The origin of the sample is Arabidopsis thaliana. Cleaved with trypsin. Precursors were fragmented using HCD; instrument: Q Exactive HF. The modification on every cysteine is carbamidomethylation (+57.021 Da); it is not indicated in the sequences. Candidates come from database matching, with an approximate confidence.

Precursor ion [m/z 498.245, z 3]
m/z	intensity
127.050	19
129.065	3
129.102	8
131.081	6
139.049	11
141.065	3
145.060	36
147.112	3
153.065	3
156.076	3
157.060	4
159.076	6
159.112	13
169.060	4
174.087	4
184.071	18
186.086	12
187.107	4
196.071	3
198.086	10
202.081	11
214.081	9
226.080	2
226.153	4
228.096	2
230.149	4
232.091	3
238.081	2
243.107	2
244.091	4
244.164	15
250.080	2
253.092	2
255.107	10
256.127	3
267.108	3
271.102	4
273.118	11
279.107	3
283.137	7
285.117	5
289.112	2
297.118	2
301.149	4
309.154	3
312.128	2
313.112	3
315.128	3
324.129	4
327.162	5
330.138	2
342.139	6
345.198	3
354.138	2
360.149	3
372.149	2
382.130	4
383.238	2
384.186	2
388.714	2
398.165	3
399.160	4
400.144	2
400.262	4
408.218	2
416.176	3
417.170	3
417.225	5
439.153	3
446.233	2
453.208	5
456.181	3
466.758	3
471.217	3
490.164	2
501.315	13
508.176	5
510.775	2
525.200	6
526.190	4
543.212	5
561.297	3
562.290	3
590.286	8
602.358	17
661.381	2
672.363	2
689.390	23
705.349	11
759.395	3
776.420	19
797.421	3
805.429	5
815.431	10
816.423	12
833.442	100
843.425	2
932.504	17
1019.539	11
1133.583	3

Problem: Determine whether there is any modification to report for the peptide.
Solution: None to report.

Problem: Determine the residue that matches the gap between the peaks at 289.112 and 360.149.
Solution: Gap: 71.037 | Match: alanine (A) | Residue mass: 71.037

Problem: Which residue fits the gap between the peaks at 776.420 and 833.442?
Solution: The gap comes to 57.022. The residue that fits is glycine (G), residue mass 57.021.

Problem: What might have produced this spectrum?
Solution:
#1 GSGSANSVGSSTTRPK: 90%

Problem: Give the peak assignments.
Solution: {"127.05": "b2-H2O", "129.10": "y1-H2O", "131.08": "SA-CO internal", "141.07": "SA-H2O internal", "145.06": "b2", "147.11": "y1", "159.08": "SA internal", "159.11": "SV-CO internal", "174.09": "a3", "184.07": "b3-H2O", "186.09": "AN internal", "187.11": "SV internal", "202.08": "b3", "214.08": "SGS-H2O internal", "226.15": "y2-H2O", "232.09": "SGS internal", "244.16": "y2", "255.11": "SAN-H2O internal", "271.10": "b4-H2O", "273.12": "SAN internal", "283.14": "NSV-H2O internal", "289.11": "b4", "301.15": "NSV internal", "330.14": "GSAN internal", "342.14": "b5-H2O", "345.20": "y6++", "360.15": "b5", "383.24": "y3-NH3", "388.71": "y7++", "400.26": "y3", "408.22": "y8-H2O++", "417.23": "y8++", "446.23": "STTR internal", "456.18": "b6-H2O", "466.76": "y9++", "501.32": "y4", "543.21": "b7-H2O", "602.36": "y5", "672.36": "y6-NH3", "689.39": "y6", "759.40": "y7-NH3", "776.42": "y7", "815.43": "y8-H2O", "816.42": "y8-NH3", "833.44": "y8", "932.50": "y9", "1019.54": "y10", "1133.58": "y11"}

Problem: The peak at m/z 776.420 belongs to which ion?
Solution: That's y7 at m/z 776.420, in other words the last 7 residues (SSTTRPK), charge 1+.

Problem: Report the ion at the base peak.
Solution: Ion: y8. m/z: 833.442. Corresponds to the last 8 residues (GSSTTRPK), charge 1+.

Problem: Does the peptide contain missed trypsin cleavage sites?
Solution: Count: 0.